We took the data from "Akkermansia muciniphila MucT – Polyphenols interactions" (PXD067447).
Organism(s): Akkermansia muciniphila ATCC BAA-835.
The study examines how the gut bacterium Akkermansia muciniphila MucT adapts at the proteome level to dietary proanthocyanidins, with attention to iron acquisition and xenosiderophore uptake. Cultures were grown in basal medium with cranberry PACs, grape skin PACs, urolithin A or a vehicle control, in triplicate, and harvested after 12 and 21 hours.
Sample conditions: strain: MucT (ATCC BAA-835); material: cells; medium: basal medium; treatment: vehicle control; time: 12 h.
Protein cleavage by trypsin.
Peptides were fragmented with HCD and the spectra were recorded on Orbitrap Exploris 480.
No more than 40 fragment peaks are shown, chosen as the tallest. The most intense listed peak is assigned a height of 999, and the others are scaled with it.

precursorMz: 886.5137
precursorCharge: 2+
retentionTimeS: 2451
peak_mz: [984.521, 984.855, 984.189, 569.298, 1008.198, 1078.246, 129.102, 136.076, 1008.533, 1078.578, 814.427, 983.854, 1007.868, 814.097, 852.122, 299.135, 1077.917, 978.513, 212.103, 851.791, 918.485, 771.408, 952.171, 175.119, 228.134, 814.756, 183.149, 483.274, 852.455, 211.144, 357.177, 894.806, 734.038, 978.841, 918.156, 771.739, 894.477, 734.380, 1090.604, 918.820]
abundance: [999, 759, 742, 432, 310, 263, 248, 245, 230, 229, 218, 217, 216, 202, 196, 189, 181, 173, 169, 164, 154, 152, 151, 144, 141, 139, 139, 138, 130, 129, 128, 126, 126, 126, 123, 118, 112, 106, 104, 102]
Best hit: NLEIVLAGGKPLSFWK
Est. probability: 0.60
Observed mass: 1771.013 Da
Annotated peaks: 129.102 y1-H2O, 228.134 b2, 357.177 b3, 1090.604 y10